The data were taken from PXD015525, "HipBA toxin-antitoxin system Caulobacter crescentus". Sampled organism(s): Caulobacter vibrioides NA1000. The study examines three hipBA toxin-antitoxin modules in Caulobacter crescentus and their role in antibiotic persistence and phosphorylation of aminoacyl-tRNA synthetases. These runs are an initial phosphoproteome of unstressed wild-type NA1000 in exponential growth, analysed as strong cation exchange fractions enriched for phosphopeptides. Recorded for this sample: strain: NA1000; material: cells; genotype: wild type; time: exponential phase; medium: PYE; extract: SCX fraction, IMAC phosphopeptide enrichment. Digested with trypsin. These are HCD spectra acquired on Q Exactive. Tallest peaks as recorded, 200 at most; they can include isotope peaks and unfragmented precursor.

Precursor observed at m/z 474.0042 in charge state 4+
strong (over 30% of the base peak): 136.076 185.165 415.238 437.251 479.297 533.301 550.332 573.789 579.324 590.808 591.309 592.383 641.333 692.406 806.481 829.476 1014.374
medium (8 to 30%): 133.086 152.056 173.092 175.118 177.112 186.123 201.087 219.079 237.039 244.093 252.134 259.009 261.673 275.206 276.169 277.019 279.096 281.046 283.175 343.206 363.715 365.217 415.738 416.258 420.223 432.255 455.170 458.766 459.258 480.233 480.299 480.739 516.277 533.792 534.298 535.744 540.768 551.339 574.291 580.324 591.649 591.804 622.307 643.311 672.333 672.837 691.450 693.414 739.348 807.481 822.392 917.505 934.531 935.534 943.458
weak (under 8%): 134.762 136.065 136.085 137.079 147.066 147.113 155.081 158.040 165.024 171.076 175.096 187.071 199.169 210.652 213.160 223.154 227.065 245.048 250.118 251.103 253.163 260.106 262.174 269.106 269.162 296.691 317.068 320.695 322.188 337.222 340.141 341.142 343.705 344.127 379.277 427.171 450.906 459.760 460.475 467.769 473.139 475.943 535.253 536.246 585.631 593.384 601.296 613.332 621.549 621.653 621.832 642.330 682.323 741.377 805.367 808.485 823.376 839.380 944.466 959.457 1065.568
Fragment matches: y_1 147.113, y_2 275.206, y_4 479.297, y_5 592.383, y_5++ 296.691, y_6 691.450, y_7 806.481, y_8 934.531, y_8++ 467.769, y_9 1065.568, y_9++ 533.301, y_10++ 590.808, y_11++ 672.333, b_2 186.123, b_3 283.175, b_5 437.251, b_6 550.332, b_9 959.457, b_9++ 480.233, y_8-NH3 917.505, y_8-H2O++ 458.766, y_8-NH3++ 459.258, b_3-H2O++ 133.086, b_5-NH3 420.223, b_10-H2O++ 535.253, b_10-NH3++ 535.744, int(PPG) 252.134, int(PPGL) 365.217, int(PPGLYD) 643.311, imm Y 136.076, imm Y 13C 137.079, y_8-NH3++ 13C 459.760, y_4 13C 480.299, b_9++ 13C 480.739, b_10-NH3++ 13C 536.246, b_6 13C 551.339, y_5 13C 593.384, y_11++ 13C 672.837, y_7 13C 807.481, y_7 13C2 808.485, y_8 13C 935.534
Suggested sequence: GKPPGLYDMQDVLGFKK
Confidence in the match: 0.99
PTMs: none; Chemical formula: C87H137N21O24S; Calculated mass: 1891.9866 Da; Mass error: +0.6 ppm; Explained intensity: 39%; Protein match: 4-hydroxy-tetrahydrodipicolinate reductase (dapB, Q9A2L1); Taxon: Caulobacter vibrioides; Observed mass: 1891.988 Da